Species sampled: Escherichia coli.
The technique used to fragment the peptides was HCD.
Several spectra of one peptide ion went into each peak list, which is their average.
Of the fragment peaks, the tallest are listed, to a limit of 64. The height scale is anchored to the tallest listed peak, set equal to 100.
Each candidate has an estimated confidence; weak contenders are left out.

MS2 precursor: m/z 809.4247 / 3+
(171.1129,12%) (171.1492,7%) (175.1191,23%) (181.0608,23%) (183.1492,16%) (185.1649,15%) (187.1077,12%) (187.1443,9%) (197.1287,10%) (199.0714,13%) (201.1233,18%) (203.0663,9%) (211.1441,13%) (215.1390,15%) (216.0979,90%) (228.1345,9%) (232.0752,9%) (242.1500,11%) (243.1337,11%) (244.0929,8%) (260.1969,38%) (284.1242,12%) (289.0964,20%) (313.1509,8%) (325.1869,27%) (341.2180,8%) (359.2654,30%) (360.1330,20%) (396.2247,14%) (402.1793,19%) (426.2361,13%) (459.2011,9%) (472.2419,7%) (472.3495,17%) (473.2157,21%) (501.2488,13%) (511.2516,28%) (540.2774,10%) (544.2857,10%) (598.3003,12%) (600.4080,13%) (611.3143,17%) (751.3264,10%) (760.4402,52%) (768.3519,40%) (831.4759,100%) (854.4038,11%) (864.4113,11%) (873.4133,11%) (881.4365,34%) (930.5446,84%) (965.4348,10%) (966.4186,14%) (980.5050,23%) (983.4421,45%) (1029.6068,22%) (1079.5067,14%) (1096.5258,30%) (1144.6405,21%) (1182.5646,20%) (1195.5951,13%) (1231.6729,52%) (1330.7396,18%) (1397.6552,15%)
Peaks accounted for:
260.20 y2 +IK
359.27 y3 +V
472.35 y4 +L
600.41 y5 +Q
760.44 y6 +C[+57.0215]
831.48 y7 +A
930.54 y8 +V
1029.61 y9 +V
1144.64 y10 +D
1231.67 y11 +S
1330.74 y12 +V
216.10 b2 +SQ
313.15 b3 +P
426.24 b4 +L
540.28 b5 +N
611.31 b6 +A
854.40 b8 +DQ
983.44 b9 +E
1096.53 b10 +L
1195.60 b11 +V
1397.66 b13 +SD
199.07 b2-NH3
965.43 b9-H2O
966.42 b9-NH3
1079.51 b10-NH3
171.11 internal VA
183.15 internal PL-CO
187.11 internal VS
203.07 internal SD
211.14 internal PL
215.14 internal EL-CO
228.13 internal LN
232.08 internal AC[+57.0215]
242.15 internal QL
243.13 internal EL
244.09 internal DQ
289.10 internal C[+57.0215]Q
325.19 internal PLN
341.22 internal QLV
360.13 internal AC[+57.0215]Q
396.22 internal PLNA
402.18 internal C[+57.0215]QL
459.20 internal VAC[+57.0215]Q
473.22 internal AC[+57.0215]QL
501.25 internal C[+57.0215]QLV
511.25 internal PLNAD
Sequence: SQPLNADQELVSDVVAC[+57.0215]QLVIK
Reliability: almost certain, 99%
Chemical formula: C104H176N28O36S
Calculated monoisotopic mass: 2425.2523 Da
Explained intensity: 78%
Bonds covered: 18 of 21
Source protein: Uncharacterized protein YecJ (yecJ, P0AD10)
Position in protein: 2-23